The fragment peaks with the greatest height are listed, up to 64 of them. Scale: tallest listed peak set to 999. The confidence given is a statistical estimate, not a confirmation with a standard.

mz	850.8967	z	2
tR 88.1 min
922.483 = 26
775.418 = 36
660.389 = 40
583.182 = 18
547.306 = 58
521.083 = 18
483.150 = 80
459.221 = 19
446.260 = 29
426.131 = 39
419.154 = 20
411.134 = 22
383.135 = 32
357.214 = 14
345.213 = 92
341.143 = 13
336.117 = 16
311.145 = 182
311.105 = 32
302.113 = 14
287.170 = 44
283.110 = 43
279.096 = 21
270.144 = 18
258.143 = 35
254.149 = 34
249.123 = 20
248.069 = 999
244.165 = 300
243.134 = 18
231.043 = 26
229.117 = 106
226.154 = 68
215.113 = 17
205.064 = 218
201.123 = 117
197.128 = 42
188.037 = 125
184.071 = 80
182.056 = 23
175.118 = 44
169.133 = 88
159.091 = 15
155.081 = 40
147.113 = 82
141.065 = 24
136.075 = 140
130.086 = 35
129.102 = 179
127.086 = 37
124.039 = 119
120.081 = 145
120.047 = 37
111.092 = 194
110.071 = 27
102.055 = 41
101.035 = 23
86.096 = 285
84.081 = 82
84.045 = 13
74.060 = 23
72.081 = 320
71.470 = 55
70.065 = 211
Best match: (+43.01)-GM(+15.99)YDGPVFDLTTTPK
How sure: probable, 90%
Alternative assignments: none close
Cleavages seen: 12 of 14; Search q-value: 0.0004; Protein: Dihydropyrimidinase-related protein 3 (DPYSL3, Q14195); Residues: 497-511; Measured neutral mass: 1699.779 Da; Residues the ladder does not order: D4-G5, P6-V7
Peak assignments:
- immonium P, 70.07
- immonium V, 72.08
- immonium T, 74.06
- immonium K-17, 84.08
- immonium L/I, 86.10
- b1, 101.04
- immonium F, 120.08
- internal GP-28, 127.09
- y1-18, 129.10
- y1-17, 130.09
- immonium Y, 136.08
- y1, 147.11
- internal GP, 155.08
- internal PV-28, 169.13
- b2-64, 184.07
- internal PV, 197.13
- internal DL-28, 201.12
- y2-18, 226.15
- internal DL, 229.12
- y2, 244.17
- b2, 248.07
- internal GPV, 254.15
- internal YD, 279.10
- internal M(+15.99)Y-28, 283.11
- internal M(+15.99)Y, 311.11
- internal YDG, 336.12
- y3, 345.21
- a3, 383.14
- b3, 411.13
- internal M(+15.99)YD, 426.13
- y4, 446.26
- internal PVFD, 459.22
- internal M(+15.99)YDG, 483.15
- y5, 547.31
- b5, 583.18
- y6, 660.39
- y7, 775.42
- y8, 922.48

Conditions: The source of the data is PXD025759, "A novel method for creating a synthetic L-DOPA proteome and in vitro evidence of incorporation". The specimen is from Homo sapiens. SH-SY5Y pellets lysed in urea/thiourea/C7BzO, reduced (TCEP), acrylamide-alkylated, trypsin digested, C18 cleaned; pooled digest reacted with tyrosinase (borate, ascorbate, hydroxylamine, 30 °C 4 h), 3 kDa filtered; nanoLC C18 140 min, Q Exactive Plus DDA top12. Experimental condition: strain: SH-SY5Y; material: cell lysate tryptic digest (pooled, untreated cells); treatment: tyrosinase conversion; dose: tyrosinase:peptide 1:1. Protease: trypsin.